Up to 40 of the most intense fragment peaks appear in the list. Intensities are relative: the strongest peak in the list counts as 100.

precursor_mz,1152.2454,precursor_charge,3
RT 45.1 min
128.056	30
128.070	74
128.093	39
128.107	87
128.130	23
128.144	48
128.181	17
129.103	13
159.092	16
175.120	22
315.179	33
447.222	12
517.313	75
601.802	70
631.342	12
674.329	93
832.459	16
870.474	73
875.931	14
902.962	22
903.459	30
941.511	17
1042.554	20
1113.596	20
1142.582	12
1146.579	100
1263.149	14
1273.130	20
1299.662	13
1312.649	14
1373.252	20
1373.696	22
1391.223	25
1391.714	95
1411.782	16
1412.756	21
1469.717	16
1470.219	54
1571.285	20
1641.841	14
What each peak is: 175.12 y1, 517.31 y5, 832.46 y8, 315.18 b3, 674.33 b6, 601.80 b10++, 902.96 b16++, 1469.72 b27++, 1146.58 p-NH3+++, 903.46 b16++ 13C, 1470.22 b27++ 13C
Rank 1: ASRPFDKERDGFVLGEGSGMLMLESLDSALAR
Estimated confidence: 60%

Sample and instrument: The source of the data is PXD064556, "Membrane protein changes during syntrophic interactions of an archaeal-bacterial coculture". Species in the dataset: Nitratidesulfovibrio vulgaris str. Hildenborough and Methanococcus maripaludis S2. Sample conditions: material: whole cells; medium: CCMA medium, anaerobic, 37 °C; time: stationary phase. The peptides come from proteins digested with trypsin. Instrument used: Orbitrap Exploris 480. Fragmentation used: HCD.